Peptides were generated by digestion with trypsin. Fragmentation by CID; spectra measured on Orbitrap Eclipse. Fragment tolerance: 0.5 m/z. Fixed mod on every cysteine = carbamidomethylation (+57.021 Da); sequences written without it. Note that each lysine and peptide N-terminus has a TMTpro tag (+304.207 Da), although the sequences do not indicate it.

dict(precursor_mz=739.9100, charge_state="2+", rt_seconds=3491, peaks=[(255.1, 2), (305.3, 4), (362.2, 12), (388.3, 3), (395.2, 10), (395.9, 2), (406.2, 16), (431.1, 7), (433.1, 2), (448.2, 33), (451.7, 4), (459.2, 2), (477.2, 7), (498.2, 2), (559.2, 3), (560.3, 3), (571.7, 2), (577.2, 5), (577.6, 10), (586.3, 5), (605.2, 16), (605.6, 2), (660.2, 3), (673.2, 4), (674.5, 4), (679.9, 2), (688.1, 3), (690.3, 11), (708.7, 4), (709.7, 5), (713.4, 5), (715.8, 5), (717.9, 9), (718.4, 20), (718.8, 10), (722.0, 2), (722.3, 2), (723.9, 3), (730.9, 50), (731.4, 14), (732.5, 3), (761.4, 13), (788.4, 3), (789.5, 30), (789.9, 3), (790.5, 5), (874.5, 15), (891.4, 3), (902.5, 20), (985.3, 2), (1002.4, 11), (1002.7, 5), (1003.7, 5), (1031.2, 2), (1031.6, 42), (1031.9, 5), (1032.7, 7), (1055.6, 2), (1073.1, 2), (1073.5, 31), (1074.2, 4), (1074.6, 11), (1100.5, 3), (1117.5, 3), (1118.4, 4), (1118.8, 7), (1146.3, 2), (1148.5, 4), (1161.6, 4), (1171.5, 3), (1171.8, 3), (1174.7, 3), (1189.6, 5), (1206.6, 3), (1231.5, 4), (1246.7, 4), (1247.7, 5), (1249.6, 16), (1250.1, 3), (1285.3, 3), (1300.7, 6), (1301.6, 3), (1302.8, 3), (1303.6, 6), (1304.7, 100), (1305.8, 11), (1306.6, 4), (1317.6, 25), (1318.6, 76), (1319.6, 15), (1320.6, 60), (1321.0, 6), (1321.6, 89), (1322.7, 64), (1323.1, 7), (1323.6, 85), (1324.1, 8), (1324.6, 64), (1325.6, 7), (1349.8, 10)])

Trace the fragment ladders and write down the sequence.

The uncharged mass of the precursor at m/z 739.9100 (2+) is 1477.805 Da.

Start at 19.018 (water plus a proton) and follow the y series from the C-terminus:
y? 448.2: +429.2 = residues left unassigned
y? 577.2: +129.0 = E
y? 690.3: +113.1 = L/I
y? 761.4: +71.1 = A
y? 874.5: +113.1 = L/I
y? 1002.4: +127.9 = Q
y? 1073.5: +71.1 = A
Going from the last y ion to the whole peptide (MH+): 405.3 = T with the terminal +304.21

Beginning at a proton (1.007), read the b ions from the N-terminus:
b1 406.2: +405.2 = T with the terminal +304.21
b2 477.2: +71.0 = A
b3 605.2: +128.0 = Q
b4 718.4: +113.2 = L/I
b5 789.5: +71.1 = A
b6 902.5: +113.0 = L/I
b7 1031.6: +129.1 = E
b8 1118.8: +87.2 = S
b9 1189.6: +70.8 = A
b10 1304.7: +115.1 = D
Last b -> MH+ - H2O (whole peptide): 156.1 = R

The peptide matched here is TAQLALESADR; its mass is calculated as 1477.806 Da. Note that the steps do not separate L from I.

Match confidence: almost certain
Peak assignments: y4 = 448.2, y5 = 577.2, y6 = 690.3, y7 = 761.4, y8 = 874.5, y9 = 1002.4, y10 = 1073.5, b1 = 406.2, b2 = 477.2, b3 = 605.2, b4 = 718.4, b5 = 789.5, b6 = 902.5, b7 = 1031.6, b8 = 1118.8, b9 = 1189.6, b10 = 1304.7, y5-H2O = 559.2, y10-H2O = 1055.6, b2-H2O = 459.2, a9 = 1161.6, precursor-H2O++ = 730.9, b10 13C = 1305.8